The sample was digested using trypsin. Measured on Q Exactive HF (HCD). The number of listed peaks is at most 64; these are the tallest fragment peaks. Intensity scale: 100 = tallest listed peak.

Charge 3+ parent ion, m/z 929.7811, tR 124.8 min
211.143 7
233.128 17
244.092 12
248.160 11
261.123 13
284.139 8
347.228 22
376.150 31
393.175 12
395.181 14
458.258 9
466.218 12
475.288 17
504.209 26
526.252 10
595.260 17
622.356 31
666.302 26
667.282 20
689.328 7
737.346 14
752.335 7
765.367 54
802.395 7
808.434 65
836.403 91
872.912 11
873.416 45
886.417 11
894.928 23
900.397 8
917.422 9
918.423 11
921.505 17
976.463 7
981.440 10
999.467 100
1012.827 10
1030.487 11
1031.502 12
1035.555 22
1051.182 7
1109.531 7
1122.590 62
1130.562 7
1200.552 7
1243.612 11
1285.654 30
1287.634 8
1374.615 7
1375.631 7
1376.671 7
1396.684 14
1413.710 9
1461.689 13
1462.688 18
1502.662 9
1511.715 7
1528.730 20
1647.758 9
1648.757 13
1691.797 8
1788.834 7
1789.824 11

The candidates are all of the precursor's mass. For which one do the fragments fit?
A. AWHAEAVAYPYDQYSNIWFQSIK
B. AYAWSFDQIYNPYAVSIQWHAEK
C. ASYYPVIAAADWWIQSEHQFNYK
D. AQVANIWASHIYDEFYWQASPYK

A, sequence AWHAEAVAYPYDQYSNIWFQSIK. Series b and y, matched ions: 23 for A, 2 for B, 1 for C and 1 for D.

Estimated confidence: very strong
Explained peaks:
- b9, 999.47
- b8, 836.40
- y6, 808.43
- y9, 1122.59
- b7, 765.37
- int PYD, 376.15
- y5, 622.36
- y10, 1285.65
- int PYDQ, 504.21
- b6, 666.30
- y14++, 894.93
- y8, 1035.56
- y3, 347.23
- y12, 1528.73
- y7, 921.51
- y4, 475.29
- int YP-CO, 233.13
- b5, 595.26
- y11-NH3, 1396.68
- b3, 395.18
- int YP, 261.12
- int DQ, 244.09
- b4, 466.22
- y14 isotope, 1789.82
- y14-NH3++, 886.42
- b13, 1502.66
- y4-NH3, 458.26
- y11, 1413.71
- y13, 1691.80
- y14, 1788.83
- b12, 1374.62
- y15++, 976.46
- y12-NH3, 1511.72